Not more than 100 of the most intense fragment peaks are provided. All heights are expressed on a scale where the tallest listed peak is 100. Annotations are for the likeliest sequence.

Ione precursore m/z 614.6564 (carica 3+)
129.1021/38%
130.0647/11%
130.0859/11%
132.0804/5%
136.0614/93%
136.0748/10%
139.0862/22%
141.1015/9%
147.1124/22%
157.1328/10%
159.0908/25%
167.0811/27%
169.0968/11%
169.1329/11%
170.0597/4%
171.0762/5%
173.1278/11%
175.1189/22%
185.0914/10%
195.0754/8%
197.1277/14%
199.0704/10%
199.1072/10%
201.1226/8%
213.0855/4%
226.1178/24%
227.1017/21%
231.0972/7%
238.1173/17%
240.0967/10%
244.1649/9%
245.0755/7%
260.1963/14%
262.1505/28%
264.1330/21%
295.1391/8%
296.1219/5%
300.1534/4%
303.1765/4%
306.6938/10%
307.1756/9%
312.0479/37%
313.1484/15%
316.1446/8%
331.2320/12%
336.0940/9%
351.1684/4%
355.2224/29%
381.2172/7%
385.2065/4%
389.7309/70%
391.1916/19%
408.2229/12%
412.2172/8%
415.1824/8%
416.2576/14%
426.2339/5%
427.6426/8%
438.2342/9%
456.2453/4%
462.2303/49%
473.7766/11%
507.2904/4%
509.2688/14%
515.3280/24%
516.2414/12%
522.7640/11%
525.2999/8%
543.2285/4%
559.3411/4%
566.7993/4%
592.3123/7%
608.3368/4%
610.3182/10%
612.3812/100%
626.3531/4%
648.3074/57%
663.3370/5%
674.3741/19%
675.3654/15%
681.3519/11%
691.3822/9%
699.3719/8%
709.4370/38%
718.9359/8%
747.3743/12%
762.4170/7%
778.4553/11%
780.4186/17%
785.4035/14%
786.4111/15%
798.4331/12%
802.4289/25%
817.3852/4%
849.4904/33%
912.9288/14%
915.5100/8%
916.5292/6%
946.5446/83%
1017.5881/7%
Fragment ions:
175.1189	y1
303.1765	y2
416.2576	y3
515.3280	y4
612.3812	y5
306.6938	y5^2+
709.4370	y6
355.2224	y6^2+
522.7640	y9^2+
197.1277	b2
412.2172	b4
525.2999	b5
626.3531	b6
798.4331	b8
778.4553	y7-98
389.7309	y7-98^2+
849.4904	y8-98
946.5446	y9-98
473.7766	y9-98^2+
1017.5881	y10-98
307.1756	b3-18
507.2904	b5-18
608.3368	b6-18
780.4186	b8-18
169.1329	a2
295.1391	int. PQS-18
313.1484	int. PQS
336.0940	int. PAS[+79.9663]
426.2339	int. PQSL
Plausible peptides:
1) VPQSLTTAPAS[+79.9663]PPVLQR - 99%
Chemical formula: C78H133N22O27P
Theoretical neutral mass: 1840.9448 Da
Mass error: +1.4 ppm
Intensity explained: 37%
Bonds covered: 11 of 16

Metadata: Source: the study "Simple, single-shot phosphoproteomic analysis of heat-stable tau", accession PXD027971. Organisms in this study: Macaca mulatta and Rattus norvegicus. Heat-stable (boiled, high salt, beta-mercaptoethanol) brain lysate; DTT or TCEP reduction, iodoacetamide alkylation, trypsin digestion, C18 desalting; total or TiO2-enriched phosphopeptides; nanoAcquity C18 140 min gradient, Q Exactive Plus, top-20 DDA HCD. The sample was digested using trypsin.